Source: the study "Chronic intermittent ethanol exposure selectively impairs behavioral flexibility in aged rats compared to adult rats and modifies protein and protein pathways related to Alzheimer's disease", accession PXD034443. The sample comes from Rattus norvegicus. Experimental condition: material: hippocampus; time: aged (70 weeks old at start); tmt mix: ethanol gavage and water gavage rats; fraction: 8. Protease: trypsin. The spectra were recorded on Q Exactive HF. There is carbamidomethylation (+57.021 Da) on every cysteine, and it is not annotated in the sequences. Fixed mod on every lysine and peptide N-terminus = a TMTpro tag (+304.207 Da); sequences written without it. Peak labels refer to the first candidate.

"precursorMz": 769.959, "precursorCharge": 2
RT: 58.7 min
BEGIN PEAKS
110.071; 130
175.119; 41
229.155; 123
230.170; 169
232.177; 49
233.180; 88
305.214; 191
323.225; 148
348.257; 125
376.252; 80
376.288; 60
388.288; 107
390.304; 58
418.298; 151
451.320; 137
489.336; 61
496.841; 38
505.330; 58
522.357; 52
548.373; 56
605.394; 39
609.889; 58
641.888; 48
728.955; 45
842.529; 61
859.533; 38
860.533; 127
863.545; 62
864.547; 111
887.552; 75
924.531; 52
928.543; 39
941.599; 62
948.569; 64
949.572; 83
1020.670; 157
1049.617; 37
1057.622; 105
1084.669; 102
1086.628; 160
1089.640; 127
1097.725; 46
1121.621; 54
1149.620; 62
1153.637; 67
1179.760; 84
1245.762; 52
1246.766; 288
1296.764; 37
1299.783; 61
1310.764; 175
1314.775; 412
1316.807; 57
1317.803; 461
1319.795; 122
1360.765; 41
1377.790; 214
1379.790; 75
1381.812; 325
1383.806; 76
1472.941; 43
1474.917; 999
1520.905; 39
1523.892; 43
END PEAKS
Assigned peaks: 1246.77 is b_6-CH4SO+ | 305.21 is cleaved tag | 1310.76 is b_6+ | 1020.67 is b_4-CH4SO+ | 418.30 is b_1+ | 229.16 is y_2+ | 1057.62 is y_7-CH4SO+ | 1084.67 is b_4+ | 887.55 is y_5+ | 390.30 is a_1+ | 505.33 is b_2+ | 1121.62 is y_7+
Best candidate: LSM[Oxidation]KPEPL
Confidence in the match: toss-up